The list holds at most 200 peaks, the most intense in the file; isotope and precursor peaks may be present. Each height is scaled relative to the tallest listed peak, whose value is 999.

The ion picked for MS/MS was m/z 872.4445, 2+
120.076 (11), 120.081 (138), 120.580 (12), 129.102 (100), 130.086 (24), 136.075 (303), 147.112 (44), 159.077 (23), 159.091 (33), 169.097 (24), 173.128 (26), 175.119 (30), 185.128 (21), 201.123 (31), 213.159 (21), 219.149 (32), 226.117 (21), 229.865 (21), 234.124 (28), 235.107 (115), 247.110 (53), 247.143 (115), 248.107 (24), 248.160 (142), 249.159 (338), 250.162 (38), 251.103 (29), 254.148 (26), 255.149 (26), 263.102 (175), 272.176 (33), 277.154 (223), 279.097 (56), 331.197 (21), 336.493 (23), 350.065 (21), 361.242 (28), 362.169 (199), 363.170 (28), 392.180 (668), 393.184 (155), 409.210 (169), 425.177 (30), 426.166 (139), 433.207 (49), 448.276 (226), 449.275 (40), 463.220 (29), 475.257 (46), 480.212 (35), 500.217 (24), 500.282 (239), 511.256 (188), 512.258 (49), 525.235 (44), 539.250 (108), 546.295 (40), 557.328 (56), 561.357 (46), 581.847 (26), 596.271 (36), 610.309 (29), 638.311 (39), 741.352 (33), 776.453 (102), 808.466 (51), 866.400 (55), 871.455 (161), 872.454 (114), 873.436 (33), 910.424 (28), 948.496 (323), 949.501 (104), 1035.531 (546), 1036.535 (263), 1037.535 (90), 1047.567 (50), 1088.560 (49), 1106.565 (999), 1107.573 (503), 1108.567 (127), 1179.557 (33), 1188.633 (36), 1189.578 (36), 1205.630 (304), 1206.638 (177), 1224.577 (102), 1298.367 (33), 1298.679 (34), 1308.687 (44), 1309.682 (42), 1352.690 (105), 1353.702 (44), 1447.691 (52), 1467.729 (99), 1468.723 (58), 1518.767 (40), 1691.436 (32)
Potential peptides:
* LYDFVASGDNTLSITK | confident
Modifications: none
Elemental formula: C78H122N18O27
Monoisotopic mass: 1742.8727 Da
Measured neutral mass: 1742.874 Da
Assigned peaks:
* 120.081 = F immonium
* 129.102 = y1-H2O
* 130.086 = y1-NH3
* 136.075 = Y immonium
* 147.112 = y1
* 159.077 = AS internal
* 173.128 = LS-CO internal
* 201.123 = LS internal
* 219.149 = FV-CO internal
* 235.107 = DF-CO internal
* 247.143 = FV internal
* 248.160 = y2
* 249.159 = a2
* 250.162 = a2 M+1
* 251.103 = YD-CO internal
* 263.102 = DF internal
* 277.154 = b2
* 279.097 = YD internal
* 361.242 = y3
* 362.169 = DFV internal
* 363.170 = DFV internal M+1
* 392.180 = b3
* 393.184 = b3 M+1
* 426.166 = YDF internal
* 433.207 = DFVA internal
* 448.276 = y4
* 511.256 = a4
* 512.258 = a4 M+1
* 525.235 = YDFV internal
* 539.250 = b4
* 561.357 = y5
* 638.311 = b5
* 776.453 = y7
* 948.496 = y9
* 949.501 = y9 M+1
* 1035.531 = y10
* 1036.535 = y10 M+1
* 1037.535 = y10 M+2
* 1088.560 = y11-H2O
* 1106.565 = y11
* 1107.573 = y11 M+1
* 1108.567 = y11 M+2
* 1205.630 = y12
* 1206.638 = y12 M+1
* 1352.690 = y13
* 1353.702 = y13 M+1
* 1467.729 = y14
* 1468.723 = y14 M+1

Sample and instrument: Taxonomy: Homo sapiens. Sample details: strain: K562; treatment: none (nuclear proteome); extract: nuclear extract, FASP digest; method: label-free, SAX fractionation; fraction: SAX pH 6. The data were collected using HCD fragmentation.